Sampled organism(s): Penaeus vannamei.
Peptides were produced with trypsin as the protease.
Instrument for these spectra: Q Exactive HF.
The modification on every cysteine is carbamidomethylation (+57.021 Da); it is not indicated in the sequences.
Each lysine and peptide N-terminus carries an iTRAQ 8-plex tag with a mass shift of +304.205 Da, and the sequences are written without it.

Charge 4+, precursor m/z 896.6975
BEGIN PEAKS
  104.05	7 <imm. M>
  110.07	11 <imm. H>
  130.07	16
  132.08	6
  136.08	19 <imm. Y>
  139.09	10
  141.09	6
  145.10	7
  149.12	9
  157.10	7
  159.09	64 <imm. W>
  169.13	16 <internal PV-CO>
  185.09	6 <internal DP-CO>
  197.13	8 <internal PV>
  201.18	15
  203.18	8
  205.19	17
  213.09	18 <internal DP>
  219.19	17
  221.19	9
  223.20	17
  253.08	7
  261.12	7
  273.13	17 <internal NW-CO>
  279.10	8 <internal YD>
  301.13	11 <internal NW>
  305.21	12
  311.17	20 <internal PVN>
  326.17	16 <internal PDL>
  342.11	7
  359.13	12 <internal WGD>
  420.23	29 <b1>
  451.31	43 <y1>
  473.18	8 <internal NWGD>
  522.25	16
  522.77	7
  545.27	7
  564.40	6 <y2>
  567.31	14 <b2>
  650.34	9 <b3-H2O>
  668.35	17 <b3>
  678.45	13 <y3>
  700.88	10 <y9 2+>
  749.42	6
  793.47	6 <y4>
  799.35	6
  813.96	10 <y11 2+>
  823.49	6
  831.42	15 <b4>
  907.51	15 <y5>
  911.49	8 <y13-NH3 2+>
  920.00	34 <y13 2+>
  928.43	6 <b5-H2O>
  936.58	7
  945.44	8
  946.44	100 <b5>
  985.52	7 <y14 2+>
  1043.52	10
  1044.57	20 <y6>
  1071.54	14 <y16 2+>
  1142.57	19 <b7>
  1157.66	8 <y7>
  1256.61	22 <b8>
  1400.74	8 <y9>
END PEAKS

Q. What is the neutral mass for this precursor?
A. 3582.761 Da; that is (m/z − 1.00728) times 4.

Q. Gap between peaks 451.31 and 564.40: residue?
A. The residue mass of leucine or isoleucine (L/I) is 113.08, which matches the gap of 113.09.

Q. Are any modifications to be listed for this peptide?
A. No modification to report.

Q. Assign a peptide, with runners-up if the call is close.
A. DFTYDPVNWGDMPDLINELHNDNIK
How sure: firm

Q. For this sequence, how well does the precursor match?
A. The theoretical value, m/z 896.6960, yields a relative error of +1.6 ppm.

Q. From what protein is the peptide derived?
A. Alpha glucosidase (C7M84_017722, A0A423SJF6), residues 354 to 378.

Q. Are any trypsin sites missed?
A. Count: 0.

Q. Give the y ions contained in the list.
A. y1, y2, y3, y4, y5, y6, y7, y9, y11, y13, y14 and y16.